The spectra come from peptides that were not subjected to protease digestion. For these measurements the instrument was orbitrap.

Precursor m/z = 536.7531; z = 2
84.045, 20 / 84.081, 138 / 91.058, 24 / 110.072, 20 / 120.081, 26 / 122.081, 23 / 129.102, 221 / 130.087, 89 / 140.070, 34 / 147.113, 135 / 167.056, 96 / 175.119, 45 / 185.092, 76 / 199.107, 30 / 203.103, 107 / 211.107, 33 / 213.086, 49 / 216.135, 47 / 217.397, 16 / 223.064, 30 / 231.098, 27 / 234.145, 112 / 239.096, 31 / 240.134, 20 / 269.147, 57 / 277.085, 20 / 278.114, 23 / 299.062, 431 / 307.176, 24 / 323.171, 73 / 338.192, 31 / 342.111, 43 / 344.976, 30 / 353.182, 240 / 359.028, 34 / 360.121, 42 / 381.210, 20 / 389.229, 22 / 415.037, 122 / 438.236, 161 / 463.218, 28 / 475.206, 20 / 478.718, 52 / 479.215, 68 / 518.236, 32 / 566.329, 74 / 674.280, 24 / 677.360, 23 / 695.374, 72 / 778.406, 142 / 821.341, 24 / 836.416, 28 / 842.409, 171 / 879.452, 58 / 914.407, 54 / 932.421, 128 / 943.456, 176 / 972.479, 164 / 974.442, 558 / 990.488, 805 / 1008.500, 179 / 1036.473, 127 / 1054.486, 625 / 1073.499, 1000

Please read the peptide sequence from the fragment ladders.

The precursor appears at m/z 536.7531 with charge 2+; its neutral mass is 1071.492 Da.

y ions in order from the C-terminus, measured from water plus a proton (19.018):
y1 147.113: +128.095 = K
y2 234.145: +87.032 = S
y3 381.210: +147.065 = F
y4 438.236: +57.026 = G
y5 566.329: +128.093 = K
y6 695.374: +129.045 = E
y7 842.409: +147.035 = M(+15.99)
y8 943.456: +101.047 = T
What remains between the final y ion and the whole peptide (MH+)? 129.04 = E

Match = ETM[Oxidation]EKGFSK, mass (calc.) = 1071.491 Da.

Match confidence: confident, 99%
Annotated peaks:
147.113,y1
234.145,y2
381.210,y3
438.236,y4
566.329,y5
695.374,y6
842.409,y7
943.456,y8
231.098,b2
129.102,y1-18
130.087,y1-17
216.135,y2-18
211.107,y4-17^2
677.360,y6-18
778.406,y7-64
213.086,b2-18
360.121,b3-18
674.280,b6-18
203.103,a2
84.045,immonium E-18
84.081,immonium K-17
120.081,immonium F